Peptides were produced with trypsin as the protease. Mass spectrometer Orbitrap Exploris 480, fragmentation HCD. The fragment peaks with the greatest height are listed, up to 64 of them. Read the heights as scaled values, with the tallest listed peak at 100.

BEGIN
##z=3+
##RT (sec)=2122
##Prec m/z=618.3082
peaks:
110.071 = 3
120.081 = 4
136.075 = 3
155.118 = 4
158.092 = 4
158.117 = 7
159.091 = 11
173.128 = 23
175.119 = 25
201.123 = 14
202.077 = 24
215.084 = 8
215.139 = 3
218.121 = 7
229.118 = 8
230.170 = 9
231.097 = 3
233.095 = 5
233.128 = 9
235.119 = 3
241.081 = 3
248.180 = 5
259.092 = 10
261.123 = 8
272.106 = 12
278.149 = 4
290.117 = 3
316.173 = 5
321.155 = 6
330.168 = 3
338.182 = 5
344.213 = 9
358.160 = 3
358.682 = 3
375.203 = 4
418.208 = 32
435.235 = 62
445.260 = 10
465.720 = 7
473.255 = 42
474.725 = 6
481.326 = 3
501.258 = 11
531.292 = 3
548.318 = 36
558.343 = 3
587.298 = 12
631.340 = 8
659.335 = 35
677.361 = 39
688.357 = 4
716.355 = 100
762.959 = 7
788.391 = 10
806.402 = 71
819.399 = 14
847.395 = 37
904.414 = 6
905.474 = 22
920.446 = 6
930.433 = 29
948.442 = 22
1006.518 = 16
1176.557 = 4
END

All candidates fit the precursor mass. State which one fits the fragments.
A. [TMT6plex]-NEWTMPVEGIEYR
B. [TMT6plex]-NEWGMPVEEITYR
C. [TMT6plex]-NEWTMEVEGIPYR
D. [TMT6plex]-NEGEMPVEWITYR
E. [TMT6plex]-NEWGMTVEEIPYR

E
Matched fragment ions of the b and y series: 5 for A, 8 for B, 8 for C, 4 for D and 16 for E.

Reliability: 0.99
Annotation: imm. Y 136.075, y1-NH3 158.092, imm. W 159.091, int. TV-CO 173.128, y1 175.119, int. TV 201.123, int. MT-H2O 215.084, y3 2+ 218.121, int. VE 229.118, intact tag 230.170, int. EE-CO 231.097, int. MT 233.095, int. PY-CO 233.128, int. EE-H2O 241.081, int. EE 259.092, int. PY 261.123, int. GMT-H2O 272.106, int. GMT 290.117, y2-NH3 321.155, int. TVE 330.168, y2 338.182, b1 344.213, int. VEE 358.160, y3-NH3 418.208, y3 435.235, a2 445.260, b2 473.255, y4-NH3 531.292, y4 548.318, a3 631.340, b3 659.335, y5 677.361, a4 688.357, b4 716.355, y6-H2O 788.391, y6 806.402, a5 819.399, b5 847.395, y7 905.474, a6 920.446, b6-H2O 930.433, b6 948.442, y8 1006.518, b8 1176.557